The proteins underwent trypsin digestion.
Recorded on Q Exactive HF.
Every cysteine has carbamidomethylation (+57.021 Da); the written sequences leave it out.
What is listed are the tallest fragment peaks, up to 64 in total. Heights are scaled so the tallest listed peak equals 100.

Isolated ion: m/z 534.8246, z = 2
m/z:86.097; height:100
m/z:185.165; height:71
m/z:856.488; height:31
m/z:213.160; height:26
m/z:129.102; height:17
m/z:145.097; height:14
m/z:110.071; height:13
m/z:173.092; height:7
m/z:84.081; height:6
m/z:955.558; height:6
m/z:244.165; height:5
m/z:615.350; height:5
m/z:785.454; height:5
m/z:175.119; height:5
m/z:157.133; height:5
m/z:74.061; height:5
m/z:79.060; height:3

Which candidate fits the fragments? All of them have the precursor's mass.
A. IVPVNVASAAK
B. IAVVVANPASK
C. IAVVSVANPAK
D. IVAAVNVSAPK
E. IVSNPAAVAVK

D. Matched fragment ions of the b and y series: 3 for A, 2 for B, 2 for C, 6 for D and 4 for E.

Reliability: secure, 99%
Explained peaks:
  84.08 Imm-K-NH3
  86.10 Imm-L/I
  129.10 y1-H2O
  185.17 a2
  213.16 b2
  244.17 y2
  615.35 y6
  785.45 y8
  856.49 y9
  955.56 y10